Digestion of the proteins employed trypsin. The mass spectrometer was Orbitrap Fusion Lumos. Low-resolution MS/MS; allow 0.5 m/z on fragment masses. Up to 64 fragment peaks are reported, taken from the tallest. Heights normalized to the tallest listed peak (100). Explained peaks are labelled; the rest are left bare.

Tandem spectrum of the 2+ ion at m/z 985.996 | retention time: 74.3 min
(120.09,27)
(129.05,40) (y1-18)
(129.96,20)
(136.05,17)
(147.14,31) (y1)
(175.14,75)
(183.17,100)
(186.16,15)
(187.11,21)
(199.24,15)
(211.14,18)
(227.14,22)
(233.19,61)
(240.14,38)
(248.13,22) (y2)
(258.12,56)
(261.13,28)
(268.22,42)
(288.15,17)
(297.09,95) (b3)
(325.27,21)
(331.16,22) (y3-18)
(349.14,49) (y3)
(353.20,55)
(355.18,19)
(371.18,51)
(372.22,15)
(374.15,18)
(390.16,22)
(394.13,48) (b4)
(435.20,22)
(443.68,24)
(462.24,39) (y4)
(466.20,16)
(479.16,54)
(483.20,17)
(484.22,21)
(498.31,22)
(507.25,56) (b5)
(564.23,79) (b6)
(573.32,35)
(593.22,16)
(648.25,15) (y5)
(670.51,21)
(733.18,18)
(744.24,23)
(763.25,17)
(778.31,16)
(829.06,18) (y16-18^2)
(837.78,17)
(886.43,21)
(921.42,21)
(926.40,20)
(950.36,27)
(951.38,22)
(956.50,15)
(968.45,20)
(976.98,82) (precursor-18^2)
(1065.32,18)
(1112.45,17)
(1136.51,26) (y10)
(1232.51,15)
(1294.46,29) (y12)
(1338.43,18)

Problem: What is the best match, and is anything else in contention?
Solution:
#1 (pyro)-QGQPIGLGTASNDTWITTK [98%]

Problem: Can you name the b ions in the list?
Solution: b3, b4, b5 and b6.

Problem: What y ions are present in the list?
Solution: y1, y2, y3, y4, y5, y10 and y12.

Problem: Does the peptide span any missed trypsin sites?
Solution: Missed cleavages: none.

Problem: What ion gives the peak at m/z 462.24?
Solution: The ion y4 gives the peak at m/z 462.24; it corresponds to the last 4 residues (ITTK), charge 1+.